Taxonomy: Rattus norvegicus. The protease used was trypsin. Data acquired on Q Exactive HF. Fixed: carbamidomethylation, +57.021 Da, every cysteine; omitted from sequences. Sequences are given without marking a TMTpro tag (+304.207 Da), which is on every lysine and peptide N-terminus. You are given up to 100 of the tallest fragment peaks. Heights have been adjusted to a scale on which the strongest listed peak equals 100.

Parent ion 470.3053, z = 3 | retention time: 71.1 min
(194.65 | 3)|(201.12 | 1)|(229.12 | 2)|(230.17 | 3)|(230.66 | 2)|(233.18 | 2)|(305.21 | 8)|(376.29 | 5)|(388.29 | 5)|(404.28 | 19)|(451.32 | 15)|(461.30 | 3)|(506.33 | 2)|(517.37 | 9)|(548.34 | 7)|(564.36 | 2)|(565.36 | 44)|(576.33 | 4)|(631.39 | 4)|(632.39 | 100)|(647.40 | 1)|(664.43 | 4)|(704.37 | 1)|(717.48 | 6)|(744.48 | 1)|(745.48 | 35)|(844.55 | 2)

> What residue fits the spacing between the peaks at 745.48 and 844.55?
Measured gap 99.07 versus residue mass 99.07: a match to valine (V).

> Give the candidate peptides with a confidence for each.
VIDLVNK
Certainty: 99%
Other candidates: n/a

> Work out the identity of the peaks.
[(201.12, "ID-CO internal"), (229.12, "ID internal"), (305.21, "whole tag"), (376.29, "a1"), (404.28, "b1"), (451.32, "y1"), (517.37, "b2"), (548.34, "y2-NH3"), (565.36, "y2"), (632.39, "b3"), (647.40, "y3-NH3"), (664.43, "y3"), (717.48, "a4"), (745.48, "b4"), (844.55, "b5")]

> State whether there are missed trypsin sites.
Zero.